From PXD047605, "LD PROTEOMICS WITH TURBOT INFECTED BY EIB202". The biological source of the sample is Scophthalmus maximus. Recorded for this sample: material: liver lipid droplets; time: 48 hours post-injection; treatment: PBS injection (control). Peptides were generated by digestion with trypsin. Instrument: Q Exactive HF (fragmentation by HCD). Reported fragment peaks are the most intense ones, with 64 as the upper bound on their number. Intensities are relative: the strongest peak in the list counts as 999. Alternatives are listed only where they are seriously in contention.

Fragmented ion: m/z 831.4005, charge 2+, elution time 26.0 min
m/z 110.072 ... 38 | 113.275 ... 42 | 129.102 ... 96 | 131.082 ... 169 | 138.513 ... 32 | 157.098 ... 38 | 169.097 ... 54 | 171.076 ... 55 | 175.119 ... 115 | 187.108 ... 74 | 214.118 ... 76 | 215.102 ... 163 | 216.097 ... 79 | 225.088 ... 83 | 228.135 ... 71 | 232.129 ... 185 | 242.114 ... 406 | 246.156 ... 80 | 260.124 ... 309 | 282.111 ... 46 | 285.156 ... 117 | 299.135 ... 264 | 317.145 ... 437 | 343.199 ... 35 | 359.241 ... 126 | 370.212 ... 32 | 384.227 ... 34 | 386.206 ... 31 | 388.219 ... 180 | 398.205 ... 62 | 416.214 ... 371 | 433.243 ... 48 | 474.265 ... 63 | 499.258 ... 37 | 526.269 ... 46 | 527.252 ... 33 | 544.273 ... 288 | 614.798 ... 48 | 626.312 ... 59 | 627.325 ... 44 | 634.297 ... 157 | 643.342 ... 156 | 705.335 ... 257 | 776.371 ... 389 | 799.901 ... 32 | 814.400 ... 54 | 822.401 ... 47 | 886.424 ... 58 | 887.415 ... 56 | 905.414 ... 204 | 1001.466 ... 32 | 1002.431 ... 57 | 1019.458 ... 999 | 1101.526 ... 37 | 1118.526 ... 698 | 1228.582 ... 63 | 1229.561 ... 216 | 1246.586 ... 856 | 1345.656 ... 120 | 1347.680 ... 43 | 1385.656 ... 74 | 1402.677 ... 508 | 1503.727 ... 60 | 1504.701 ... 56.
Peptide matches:
* [+57.0215]-TTGVQVNEAAC[+57.0215]DLAR - leaning
Neutral mass: 1660.786 Da
Matched peaks: 129.102 (int GV-28), 131.082 (a1), 157.098 (int GV), 175.119 (y1), 214.118 (int VN), 228.135 (int VQ), 232.129 (a2), 242.114 (b2-18), 246.156 (y2), 260.124 (b2), 285.156 (int GVQ), 299.135 (b3-18), 317.145 (b3), 359.241 (y3), 384.227 (int GVQV), 386.206 (int TGVQ), 388.219 (a4), 398.205 (b4-18), 416.214 (b4), 474.265 (y4), 527.252 (b5-17), 544.273 (b5), 626.312 (b6-17), 634.297 (y5), 643.342 (b6), 705.335 (y6), 776.371 (y7), 822.401 (precursor-18(2+)), 886.424 (b8), 905.414 (y8), 1002.431 (y9-17), 1019.458 (y9), 1118.526 (y10), 1228.582 (y11-18), 1229.561 (y11-17), 1246.586 (y11), 1345.656 (y12), 1385.656 (y13-17), 1402.677 (y13), 1503.727 (y14)